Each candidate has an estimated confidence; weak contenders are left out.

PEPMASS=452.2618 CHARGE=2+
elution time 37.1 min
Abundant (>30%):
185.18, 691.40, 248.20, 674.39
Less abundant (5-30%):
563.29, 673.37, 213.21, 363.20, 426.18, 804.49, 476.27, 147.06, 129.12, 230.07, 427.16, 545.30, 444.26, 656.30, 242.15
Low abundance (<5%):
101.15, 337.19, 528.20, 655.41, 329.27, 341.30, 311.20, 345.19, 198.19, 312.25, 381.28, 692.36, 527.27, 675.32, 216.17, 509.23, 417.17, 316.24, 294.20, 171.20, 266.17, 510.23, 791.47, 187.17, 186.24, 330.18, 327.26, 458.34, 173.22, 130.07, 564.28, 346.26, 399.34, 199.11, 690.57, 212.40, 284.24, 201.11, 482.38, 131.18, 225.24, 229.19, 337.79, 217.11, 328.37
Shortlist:
- VIQSLDTK (firm)
Modifications: none; Formula: C39H70N10O14; Precursor error: +1.9 ppm; Backbone bonds with an ion: 7 of 7; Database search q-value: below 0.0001; Neutral mass: 902.509 Da; Order not shown by the fragments: none
Matched peaks:
129.12 → y1-H2O
147.06 → y1
185.18 → a2
213.21 → b2
248.20 → y2
341.30 → b3
345.19 → y3-H2O
363.20 → y3
476.27 → y4
545.30 → y5-H2O
563.29 → y5
564.28 → y5 isotope
656.30 → b6
673.37 → y6-H2O
674.39 → y6-NH3
675.32 → y6-NH3 isotope
691.40 → y6
692.36 → y6 isotope
804.49 → y7

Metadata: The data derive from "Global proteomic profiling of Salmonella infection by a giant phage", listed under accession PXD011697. Origin (species): Salmonella phage SPN3US. Conditions of this sample: material: cells; medium: M9CA medium with glucose. The peptides result from digestion with trypsin. Instrument | Orbitrap Fusion Lumos. The fragment scans are low resolution (about ±0.5 m/z).